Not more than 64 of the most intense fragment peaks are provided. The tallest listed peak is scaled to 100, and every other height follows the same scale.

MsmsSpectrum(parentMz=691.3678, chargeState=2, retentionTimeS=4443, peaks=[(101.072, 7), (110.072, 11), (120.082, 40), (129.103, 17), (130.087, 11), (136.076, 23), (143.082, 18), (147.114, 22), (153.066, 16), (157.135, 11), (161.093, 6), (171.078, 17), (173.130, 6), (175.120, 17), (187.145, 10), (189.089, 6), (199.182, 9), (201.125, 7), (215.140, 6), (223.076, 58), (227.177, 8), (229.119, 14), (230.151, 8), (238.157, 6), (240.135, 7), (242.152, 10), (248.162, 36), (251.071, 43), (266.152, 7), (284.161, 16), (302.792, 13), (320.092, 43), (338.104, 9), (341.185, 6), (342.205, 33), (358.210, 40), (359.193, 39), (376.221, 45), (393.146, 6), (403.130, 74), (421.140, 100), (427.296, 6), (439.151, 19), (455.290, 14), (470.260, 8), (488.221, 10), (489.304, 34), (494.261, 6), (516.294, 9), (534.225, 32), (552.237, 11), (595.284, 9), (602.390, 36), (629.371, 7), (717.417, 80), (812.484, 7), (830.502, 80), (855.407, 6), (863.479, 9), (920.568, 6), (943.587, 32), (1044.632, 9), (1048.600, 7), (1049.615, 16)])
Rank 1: C[+47.9847]VSTLLDLIQTK
Est. probability: 0.85
Mods: trioxidation on C1 | Chemical formula: C58H104N14O22S | Monoisotopic mass: 1380.7170 Da | Error: +2.9 ppm | Intensity explained: 72% | Bond coverage: 10 of 11 | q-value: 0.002 | Measured neutral mass: 1380.721 Da | Order not shown by the fragments: C1-V2
Peak labels: 101.07 is imm. Q, 129.10 is y1-18, 130.09 is y1-17, 147.11 is y1, 161.09 is internal ST-28, 171.08 is internal ST-18, 187.15 is internal TL-28, 189.09 is internal ST, 199.18 is internal LL-28, 201.13 is internal LD-28, 215.14 is internal TL, 223.08 is a2, 227.18 is internal LL, 229.12 is internal LD, 230.15 is y2-18, 242.15 is internal IQ, 248.16 is y2, 251.07 is b2, 320.09 is b3-18, 338.10 is b3, 342.21 is internal LLD, 358.21 is y3-18, 359.19 is y3-17, 376.22 is y3, 421.14 is b4-18, 439.15 is b4, 455.29 is internal LLDL, 470.26 is internal DLIQ, 489.30 is y4, 534.23 is b5-18, 552.24 is b5, 602.39 is y5, 717.42 is y6, 812.48 is y7-18, 830.50 is y7, 943.59 is y8, 1044.63 is y9

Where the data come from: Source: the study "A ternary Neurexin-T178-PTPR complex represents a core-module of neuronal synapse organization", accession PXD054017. The study covers Mus musculus and Rattus norvegicus. The digesting enzyme was trypsin. Fragmentation used: HCD.